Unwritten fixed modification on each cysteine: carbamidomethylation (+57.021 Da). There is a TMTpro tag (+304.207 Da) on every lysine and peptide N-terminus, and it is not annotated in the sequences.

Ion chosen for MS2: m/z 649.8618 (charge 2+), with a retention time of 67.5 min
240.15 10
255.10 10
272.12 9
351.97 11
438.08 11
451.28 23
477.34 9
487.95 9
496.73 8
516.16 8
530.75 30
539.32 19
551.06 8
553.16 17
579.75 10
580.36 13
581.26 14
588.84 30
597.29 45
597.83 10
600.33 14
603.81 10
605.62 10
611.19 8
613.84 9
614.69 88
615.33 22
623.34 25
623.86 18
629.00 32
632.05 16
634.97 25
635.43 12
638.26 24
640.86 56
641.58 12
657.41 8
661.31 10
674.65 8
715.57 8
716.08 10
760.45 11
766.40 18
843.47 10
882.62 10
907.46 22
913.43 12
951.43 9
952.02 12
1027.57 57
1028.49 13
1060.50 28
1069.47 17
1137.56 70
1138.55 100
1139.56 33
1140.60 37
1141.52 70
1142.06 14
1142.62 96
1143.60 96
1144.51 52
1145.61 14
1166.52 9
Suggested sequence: SFVQFNPR
Certainty: 0.90
Modified residues: only the fixed ones
Theoretical neutral mass: 1297.7104 Da
Explained intensity: 18%
Bond coverage: 6 of 7
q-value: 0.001
Source protein: Putative large secreted protein (KY5_6071c, A0A291QH96)
Location: 359-366
Order taken from the database: P7-R8
Ions assigned:
240.15 10 none
255.10 10 y2-NH3
272.12 9 y2
351.97 11 none
438.08 11 none
451.28 23 none
477.34 9 none
487.95 9 none
496.73 8 none
516.16 8 y4-NH3
530.75 30 none
539.32 19 b2
551.06 8 none
553.16 17 none
579.75 10 none
580.36 13 none
581.26 14 none
588.84 30 none
597.29 45 none
597.83 10 none
600.33 14 none
603.81 10 none
605.62 10 none
611.19 8 none
613.84 9 none
614.69 88 none
615.33 22 none
623.34 25 none
623.86 18 none
629.00 32 none
632.05 16 none
634.97 25 none
635.43 12 none
638.26 24 b3
640.86 56 parent-H2O++
641.58 12 none
657.41 8 none
661.31 10 y5
674.65 8 none
715.57 8 none
716.08 10 none
760.45 11 y6
766.40 18 b4
843.47 10 none
882.62 10 none
907.46 22 y7
913.43 12 b5
951.43 9 none
952.02 12 none
1027.57 57 b6
1028.49 13 b6 isotope
1060.50 28 none
1069.47 17 none
1137.56 70 none
1138.55 100 none
1139.56 33 none
1140.60 37 none
1141.52 70 none
1142.06 14 none
1142.62 96 none
1143.60 96 none
1144.51 52 none
1145.61 14 none
1166.52 9 none

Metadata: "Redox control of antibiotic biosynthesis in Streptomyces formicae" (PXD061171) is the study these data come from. Species sampled: Streptomyces formicae. Digestion protease: trypsin. Instrument and fragmentation method: Orbitrap Eclipse, CID. Fragment tolerance: 0.5 m/z.